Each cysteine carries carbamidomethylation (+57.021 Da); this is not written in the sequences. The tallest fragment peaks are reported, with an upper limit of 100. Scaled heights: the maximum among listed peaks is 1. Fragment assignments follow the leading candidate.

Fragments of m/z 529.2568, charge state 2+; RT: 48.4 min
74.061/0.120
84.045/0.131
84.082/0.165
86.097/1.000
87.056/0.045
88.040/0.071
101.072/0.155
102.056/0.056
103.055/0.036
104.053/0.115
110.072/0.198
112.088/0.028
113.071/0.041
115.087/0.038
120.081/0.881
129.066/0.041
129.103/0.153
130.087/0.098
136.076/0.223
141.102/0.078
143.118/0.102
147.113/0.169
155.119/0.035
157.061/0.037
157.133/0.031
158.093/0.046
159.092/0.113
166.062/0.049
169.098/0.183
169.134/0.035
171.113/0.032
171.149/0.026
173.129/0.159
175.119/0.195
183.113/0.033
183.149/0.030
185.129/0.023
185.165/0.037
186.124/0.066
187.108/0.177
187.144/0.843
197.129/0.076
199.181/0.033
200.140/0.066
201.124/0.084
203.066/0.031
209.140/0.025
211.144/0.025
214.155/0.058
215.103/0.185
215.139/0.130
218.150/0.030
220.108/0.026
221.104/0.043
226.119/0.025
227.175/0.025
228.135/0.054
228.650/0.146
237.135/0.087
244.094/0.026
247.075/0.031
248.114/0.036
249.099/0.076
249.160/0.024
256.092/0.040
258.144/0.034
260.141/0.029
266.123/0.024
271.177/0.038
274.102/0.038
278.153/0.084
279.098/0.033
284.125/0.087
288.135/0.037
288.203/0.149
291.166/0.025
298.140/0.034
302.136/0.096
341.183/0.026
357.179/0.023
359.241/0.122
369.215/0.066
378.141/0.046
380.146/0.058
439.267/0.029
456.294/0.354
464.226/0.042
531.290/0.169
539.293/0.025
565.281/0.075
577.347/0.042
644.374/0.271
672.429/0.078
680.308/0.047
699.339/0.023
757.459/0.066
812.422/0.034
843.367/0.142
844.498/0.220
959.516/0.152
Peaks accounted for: 147.113 y1+ +K, 278.153 y2+ +M, 565.281 y4+ +TW, 680.308 y5+ +D, 843.367 y6+ +Y, 215.139 b2+ +TL, 129.103 y1-H2O+, 130.087 y1-NH3+, 260.141 y2-H2O+, 197.129 b2-H2O+, 74.061 a1+, 187.144 a2+, 380.146 internal YDT, 84.082 immonium K-NH3, 86.097 immonium L/I, 88.040 immonium D, 104.053 immonium M, 136.076 immonium Y, 159.092 immonium W
Possible sequences:
- TLYDTWMK (prob. 0.99)
Modified residues: none | Chemical formula: C49H72N10O14S | Calculated monoisotopic mass: 1056.4950 Da | Precursor error: +3.8 ppm | Matched intensity: 36% | Cleavages seen: 5 of 7 | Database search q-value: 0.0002 | Observed mass: 1056.499 Da | Residues the ladder does not order: T1-L2, T5-W6
Probably co-isolated: VDSLLNELR/2 at m/z 529.80, with 175.119 y1+, 215.103 b2+, 288.203 y2+, 302.136 b3+, 531.290 y4+, 644.374 y5+, 757.459 y6+, 959.516 y8+

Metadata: Digestion was done with trypsin. The fragments were produced by HCD.